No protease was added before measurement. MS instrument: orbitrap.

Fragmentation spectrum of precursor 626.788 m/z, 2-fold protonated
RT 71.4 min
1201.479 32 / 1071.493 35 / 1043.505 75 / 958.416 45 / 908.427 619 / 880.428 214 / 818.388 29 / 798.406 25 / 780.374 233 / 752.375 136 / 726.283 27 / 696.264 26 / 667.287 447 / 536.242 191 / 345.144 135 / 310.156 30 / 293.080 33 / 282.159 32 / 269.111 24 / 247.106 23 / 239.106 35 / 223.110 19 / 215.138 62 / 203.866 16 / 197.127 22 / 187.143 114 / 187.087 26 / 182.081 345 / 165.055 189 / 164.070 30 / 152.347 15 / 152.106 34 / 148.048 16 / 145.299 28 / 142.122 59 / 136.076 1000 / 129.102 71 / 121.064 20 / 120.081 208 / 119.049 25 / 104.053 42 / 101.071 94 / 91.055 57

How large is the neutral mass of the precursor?
M = (m/z − 1.00728) × 2 = 1251.561 Da.

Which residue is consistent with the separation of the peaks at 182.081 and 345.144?
The two peaks differ by 163.063; this matches tyrosine (Y), residue mass 163.063.

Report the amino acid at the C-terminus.
Tyrosine, Y.

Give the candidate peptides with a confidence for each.
#1 RTYDMIQYY: firm

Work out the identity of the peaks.
y_1 = 182.081 | y_2 = 345.144 | b_4 = 536.242 | b_5 = 667.287 | b_6 = 780.374 | b_7 = 908.427 | b_8 = 1071.493 | y_1-H2O = 164.070 | a_6 = 752.375 | a_7 = 880.428 | imm. Q = 101.071 | imm. M = 104.053 | imm. Y = 136.076